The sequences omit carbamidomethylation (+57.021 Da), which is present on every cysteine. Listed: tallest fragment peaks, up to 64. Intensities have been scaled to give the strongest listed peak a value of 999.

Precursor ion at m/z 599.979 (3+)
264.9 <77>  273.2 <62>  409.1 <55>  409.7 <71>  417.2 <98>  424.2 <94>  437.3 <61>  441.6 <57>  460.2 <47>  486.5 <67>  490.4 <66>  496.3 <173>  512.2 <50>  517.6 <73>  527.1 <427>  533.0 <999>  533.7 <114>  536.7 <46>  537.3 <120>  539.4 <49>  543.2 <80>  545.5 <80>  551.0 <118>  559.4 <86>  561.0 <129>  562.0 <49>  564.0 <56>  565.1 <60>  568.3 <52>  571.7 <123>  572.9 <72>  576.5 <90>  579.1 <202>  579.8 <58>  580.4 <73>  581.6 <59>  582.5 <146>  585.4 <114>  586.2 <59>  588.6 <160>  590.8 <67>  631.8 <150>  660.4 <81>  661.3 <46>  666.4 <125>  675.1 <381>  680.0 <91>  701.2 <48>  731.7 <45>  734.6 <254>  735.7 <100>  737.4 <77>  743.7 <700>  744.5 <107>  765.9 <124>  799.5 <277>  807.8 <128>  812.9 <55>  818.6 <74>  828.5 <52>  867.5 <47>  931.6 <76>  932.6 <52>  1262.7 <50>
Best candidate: ALQHSGSSVLSADKNQR - 0.99
Elemental formula: C73H124N26O27 | Theoretical neutral mass: 1796.9129 Da | Intensity explained: 42% | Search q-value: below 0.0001 | Stretches of unproven order: G6-S7, S8-V9, S11-A12, N15-R17
Peak identities: 417.2 y3 | 545.5 y4 | 273.2 y4^2 | 660.4 y5 | 818.6 y7 | 409.7 y7^2 | 931.6 y8 | 559.4 y10^2 | 631.8 y12^2 | 675.1 y13^2 | 743.7 y14^2 | 496.3 y14^3 | 807.8 y15^2 | 576.5 y16^3 | 537.3 b5 | 867.5 b9 | 527.1 y4-H2O | 734.6 y14-H2O^2 | 561.0 b12-H2O^2 | 661.3 y5+i | 932.6 y8+i

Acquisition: The analysed material came from Canis lupus familiaris. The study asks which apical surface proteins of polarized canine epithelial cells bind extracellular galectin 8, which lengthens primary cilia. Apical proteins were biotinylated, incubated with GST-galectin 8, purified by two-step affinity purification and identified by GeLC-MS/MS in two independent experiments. Conditions of this sample: treatment: GST-galectin 8 pull-down; extract: apical biotinylation and two-step affinity purification. Enzymatic digestion was performed using trypsin. Spectra were acquired by CID fragmentation; the instrument was LTQ Orbitrap Elite. Low-resolution MS/MS; allow 0.5 m/z on fragment masses.